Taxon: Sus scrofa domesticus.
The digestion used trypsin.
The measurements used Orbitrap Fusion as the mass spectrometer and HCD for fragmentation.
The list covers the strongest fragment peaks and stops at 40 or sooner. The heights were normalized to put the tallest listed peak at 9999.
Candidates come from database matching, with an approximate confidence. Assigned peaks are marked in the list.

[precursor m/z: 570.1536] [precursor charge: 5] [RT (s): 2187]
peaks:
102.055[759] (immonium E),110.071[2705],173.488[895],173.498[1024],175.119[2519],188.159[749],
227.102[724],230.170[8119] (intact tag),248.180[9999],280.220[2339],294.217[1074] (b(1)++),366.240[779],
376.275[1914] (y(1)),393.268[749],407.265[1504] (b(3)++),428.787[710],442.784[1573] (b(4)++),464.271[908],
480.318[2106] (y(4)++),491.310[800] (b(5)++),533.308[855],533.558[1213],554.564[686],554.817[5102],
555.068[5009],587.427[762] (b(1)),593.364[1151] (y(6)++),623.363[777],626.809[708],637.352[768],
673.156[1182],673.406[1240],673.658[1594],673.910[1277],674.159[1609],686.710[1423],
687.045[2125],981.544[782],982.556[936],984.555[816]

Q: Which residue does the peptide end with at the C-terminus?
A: Residue: lysine (K).

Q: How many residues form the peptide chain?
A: It contains 15 residues.

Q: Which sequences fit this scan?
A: [TMT6plex]-K[TMT6plex]PEAPPPK[TMT6plex]EPEPEK[TMT6plex]K[TMT6plex]
P(correct): 99%
Lower-ranked matches: none

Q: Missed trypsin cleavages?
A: Yes: after K8 and K14 (2 in all).